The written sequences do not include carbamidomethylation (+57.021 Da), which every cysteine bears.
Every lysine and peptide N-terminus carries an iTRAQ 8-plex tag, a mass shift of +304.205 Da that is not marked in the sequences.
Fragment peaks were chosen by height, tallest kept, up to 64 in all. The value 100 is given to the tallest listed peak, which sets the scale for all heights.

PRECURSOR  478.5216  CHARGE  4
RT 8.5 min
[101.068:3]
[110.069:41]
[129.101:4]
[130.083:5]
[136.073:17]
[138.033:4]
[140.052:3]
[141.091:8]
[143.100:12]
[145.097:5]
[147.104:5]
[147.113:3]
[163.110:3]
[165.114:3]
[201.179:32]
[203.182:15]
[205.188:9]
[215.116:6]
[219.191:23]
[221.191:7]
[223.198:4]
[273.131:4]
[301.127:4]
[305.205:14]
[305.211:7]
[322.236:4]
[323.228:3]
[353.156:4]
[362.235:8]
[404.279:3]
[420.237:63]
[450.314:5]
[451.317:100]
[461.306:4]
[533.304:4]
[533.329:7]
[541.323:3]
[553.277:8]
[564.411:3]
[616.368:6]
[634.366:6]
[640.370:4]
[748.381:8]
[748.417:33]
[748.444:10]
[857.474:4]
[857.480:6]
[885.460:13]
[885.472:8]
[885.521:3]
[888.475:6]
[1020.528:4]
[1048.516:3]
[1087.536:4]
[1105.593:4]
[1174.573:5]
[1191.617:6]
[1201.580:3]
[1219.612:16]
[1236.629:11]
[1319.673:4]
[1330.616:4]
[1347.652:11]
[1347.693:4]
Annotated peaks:
ion	m/z
y1+ +K	451.32
y2+ +I	564.41
b1+ +D	420.24
b2+ +I	533.33
b3+ +T	634.37
b4+ +N	748.42
b5+ +H	885.47
b6+ +Y	1048.52
b7++ +G	553.28
b8+ +N	1219.61
b9+ +Q	1347.65
b3-H2O+	616.37
b7-H2O+	1087.54
b8-H2O+	1201.58
b9-NH3+	1330.62
a5+	857.47
int. HY	301.13
int. TNH	353.16
immonium H	110.07
immonium Y	136.07
cleaved tag	305.21
Top hit: DITNHYGNQIK
P(correct): 99%
Other candidates: n/a
Molecular formula: C70[13C]14H135N23[15N]2O25; Monoisotopic mass: 1910.0471 Da; Mass error: +5.3 ppm; Bond coverage: 10 of 10; Protein: Acidic endochitinase (DS421_19g668200, A0A6B9VCC1); Species: Arachis hypogaea; Stretches of unproven order: none

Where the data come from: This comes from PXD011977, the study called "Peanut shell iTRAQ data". Origin (species): Arachis hypogaea. Sample conditions: run type: fraction series; material: shell; extract: high-pH reversed-phase peptide fraction; itraq channels: mixed treatment conditions. Proteins were digested with trypsin. Instrument: TripleTOF 5600.